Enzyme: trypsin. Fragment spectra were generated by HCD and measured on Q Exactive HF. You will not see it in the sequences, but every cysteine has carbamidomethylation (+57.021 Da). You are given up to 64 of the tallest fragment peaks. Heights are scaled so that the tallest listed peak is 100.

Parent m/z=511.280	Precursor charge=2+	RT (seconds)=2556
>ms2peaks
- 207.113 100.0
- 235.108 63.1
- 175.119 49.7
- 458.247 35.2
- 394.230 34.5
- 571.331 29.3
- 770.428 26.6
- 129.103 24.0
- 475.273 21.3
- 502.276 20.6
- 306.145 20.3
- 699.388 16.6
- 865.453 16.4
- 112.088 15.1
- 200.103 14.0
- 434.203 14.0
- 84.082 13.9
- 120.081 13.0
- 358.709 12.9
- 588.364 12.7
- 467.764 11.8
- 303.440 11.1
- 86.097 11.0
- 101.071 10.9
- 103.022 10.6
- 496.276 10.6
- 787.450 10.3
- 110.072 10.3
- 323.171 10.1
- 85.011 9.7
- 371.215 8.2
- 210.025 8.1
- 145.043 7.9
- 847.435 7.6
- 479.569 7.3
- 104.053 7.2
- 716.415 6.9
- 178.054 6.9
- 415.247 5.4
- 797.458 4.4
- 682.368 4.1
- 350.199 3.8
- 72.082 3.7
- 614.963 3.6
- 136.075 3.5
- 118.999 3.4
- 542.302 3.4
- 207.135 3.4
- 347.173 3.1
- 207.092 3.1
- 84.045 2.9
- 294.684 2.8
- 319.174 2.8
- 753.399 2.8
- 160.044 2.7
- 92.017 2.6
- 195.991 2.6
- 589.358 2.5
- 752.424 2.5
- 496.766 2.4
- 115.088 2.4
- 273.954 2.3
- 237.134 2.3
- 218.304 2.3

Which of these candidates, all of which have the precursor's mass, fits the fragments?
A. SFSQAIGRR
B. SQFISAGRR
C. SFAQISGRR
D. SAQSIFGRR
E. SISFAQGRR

C fits best.

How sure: 99%
Peak labels: [(84.045, "imm. Q-17"), (86.097, "imm. L/I"), (101.071, "imm. Q"), (112.088, "imm. R-17"), (120.081, "imm. F"), (175.119, "y(1)"), (200.103, "AQ internal"), (207.113, "a(2)"), (235.108, "b(2)"), (294.684, "y(5)^2+"), (306.145, "b(3)"), (347.173, "FAQ internal"), (350.199, "y(6)-17^2+"), (358.709, "y(6)^2+"), (371.215, "y(3)-17"), (394.230, "y(7)^2+"), (434.203, "b(4)"), (458.247, "y(4)-17"), (467.764, "y(8)^2+"), (475.273, "y(4)"), (502.276, "prec-18^2+"), (571.331, "y(5)-17"), (588.364, "y(5)"), (699.388, "y(6)-17"), (716.415, "y(6)"), (770.428, "y(7)-17"), (787.450, "y(7)"), (847.435, "b(8)")]